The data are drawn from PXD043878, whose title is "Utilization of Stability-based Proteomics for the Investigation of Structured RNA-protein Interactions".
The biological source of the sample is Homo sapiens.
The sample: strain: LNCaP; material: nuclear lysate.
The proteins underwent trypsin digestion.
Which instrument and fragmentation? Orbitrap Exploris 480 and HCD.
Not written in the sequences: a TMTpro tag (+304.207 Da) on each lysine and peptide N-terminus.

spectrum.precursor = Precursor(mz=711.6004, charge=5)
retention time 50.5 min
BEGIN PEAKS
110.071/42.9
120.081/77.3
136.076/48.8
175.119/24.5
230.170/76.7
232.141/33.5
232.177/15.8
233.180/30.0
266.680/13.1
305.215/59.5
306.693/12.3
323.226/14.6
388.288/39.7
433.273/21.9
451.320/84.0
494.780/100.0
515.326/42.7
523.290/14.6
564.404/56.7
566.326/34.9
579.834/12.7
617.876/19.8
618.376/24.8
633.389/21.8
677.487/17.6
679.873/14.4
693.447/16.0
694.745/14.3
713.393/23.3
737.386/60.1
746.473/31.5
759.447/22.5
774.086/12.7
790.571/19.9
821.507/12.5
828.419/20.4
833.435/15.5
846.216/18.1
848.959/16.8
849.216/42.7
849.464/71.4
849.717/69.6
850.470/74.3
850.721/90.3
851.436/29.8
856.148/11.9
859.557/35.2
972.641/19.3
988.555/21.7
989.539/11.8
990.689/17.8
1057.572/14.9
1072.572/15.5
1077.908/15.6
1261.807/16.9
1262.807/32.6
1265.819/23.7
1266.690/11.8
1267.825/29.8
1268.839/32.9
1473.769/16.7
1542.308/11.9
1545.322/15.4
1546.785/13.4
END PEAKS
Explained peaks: 120.081 -> immonium F; 266.680 -> b2^2; 305.215 -> tag ion; 306.693 -> b3-17^2; 451.320 -> y1; 494.780 -> b6^2; 515.326 -> b2-17; 523.290 -> b7^2; 564.404 -> y2; 579.834 -> b8^2; 617.876 -> y8^2; 618.376 -> y11^3; 679.873 -> b10^2; 693.447 -> y3; 737.386 -> b11^2; 759.447 -> b4-17; 774.086 -> b16^3; 821.507 -> y4; 851.436 -> b13^2; 856.148 -> y18^3; 988.555 -> b6; 1473.769 -> b11
First choice: ARPFPDGLAEDIDKGEVSARQELK
Probability: 99%
Modified residues: only the fixed ones
Chemical formula: C138[13C]21H260N36[15N]6O48
Theoretical neutral mass: 3552.9722 Da
Backbone bonds with an ion: 12 of 23
Organism: Homo sapiens
Precursor neutral mass: 3552.966 Da